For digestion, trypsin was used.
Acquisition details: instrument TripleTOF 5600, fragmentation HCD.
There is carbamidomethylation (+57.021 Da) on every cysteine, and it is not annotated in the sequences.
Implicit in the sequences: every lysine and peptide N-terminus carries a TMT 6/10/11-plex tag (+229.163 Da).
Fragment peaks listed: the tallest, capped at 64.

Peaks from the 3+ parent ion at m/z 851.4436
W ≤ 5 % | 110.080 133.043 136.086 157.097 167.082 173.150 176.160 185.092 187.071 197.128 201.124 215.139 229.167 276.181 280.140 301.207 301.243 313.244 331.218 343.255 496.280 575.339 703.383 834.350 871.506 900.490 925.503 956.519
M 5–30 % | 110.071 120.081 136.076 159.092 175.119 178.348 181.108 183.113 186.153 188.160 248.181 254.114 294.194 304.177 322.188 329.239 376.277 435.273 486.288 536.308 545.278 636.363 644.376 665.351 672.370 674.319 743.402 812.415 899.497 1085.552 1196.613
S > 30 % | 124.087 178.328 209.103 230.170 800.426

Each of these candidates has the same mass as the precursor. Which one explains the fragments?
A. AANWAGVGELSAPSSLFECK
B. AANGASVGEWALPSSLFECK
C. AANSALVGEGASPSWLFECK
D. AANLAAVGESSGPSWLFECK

Candidate A, AANWAGVGELSAPSSLFECK. Matched b and y ions by option: 14 for A, 8 for B, 7 for C and 7 for D.

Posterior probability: 0.99
Peak identities: y1 at 376.277; y2 at 536.308; y3 at 665.351; y4 at 812.415; y5 at 925.503; y8 at 1196.613; b1 at 301.207; b3 at 486.288; b4 at 672.370; b5 at 743.402; b6 at 800.426; b7 at 899.497; b8 at 956.519; b9 at 1085.552; a4 at 644.376; a7 at 871.506; imm(F) at 120.081; imm(C(cam)) at 133.043; imm(W) at 159.092; cleaved tag at 230.170